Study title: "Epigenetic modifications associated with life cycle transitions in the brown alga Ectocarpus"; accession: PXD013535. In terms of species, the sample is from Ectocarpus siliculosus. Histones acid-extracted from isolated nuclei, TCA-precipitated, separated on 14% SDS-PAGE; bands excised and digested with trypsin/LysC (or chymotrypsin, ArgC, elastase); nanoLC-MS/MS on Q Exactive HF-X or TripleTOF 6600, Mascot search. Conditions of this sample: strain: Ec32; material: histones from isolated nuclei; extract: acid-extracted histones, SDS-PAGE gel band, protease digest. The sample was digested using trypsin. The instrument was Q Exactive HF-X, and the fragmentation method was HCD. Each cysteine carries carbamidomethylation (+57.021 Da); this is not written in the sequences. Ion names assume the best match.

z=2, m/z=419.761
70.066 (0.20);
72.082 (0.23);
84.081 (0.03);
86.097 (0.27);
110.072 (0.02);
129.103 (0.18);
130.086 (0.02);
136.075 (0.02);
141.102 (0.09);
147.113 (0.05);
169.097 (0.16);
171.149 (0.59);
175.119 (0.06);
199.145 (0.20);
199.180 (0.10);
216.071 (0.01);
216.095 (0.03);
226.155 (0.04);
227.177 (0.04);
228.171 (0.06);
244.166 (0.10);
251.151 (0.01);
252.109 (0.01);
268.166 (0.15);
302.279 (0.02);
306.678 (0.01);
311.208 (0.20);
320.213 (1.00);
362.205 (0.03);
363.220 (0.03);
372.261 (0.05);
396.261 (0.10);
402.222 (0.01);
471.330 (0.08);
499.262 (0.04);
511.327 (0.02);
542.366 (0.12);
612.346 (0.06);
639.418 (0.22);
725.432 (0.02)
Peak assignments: immonium K-NH3 = 84.08, immonium L/I = 86.10, immonium H = 110.07, y1-H2O = 129.10, y1-NH3 = 130.09, y1 = 147.11, a2 = 199.18, b2 = 227.18, y5++ = 306.68, y3 = 362.21, y6++ = 363.22, y4 = 499.26, y5 = 612.35, y6 = 725.43
Hits:
#1 ILLHNTK (fairly confident, 90%)
Modified residues: none; Elemental formula: C38H67N11O10; Calculated monoisotopic mass: 837.5072 Da; Backbone bonds with an ion: 5 of 6; Protein match: Elongation factor 3 (Esi_0003_0273, D7FW62); Taxon: Ectocarpus siliculosus; Measured neutral mass: 837.507 Da
Probable second peptide in the scan: VVPAVKPK, charge 2, m/z 419.28; its peaks: b2 = 199.15, y2 = 244.17, y3 = 372.26, y4 = 471.33, y5 = 542.37, y6 = 639.42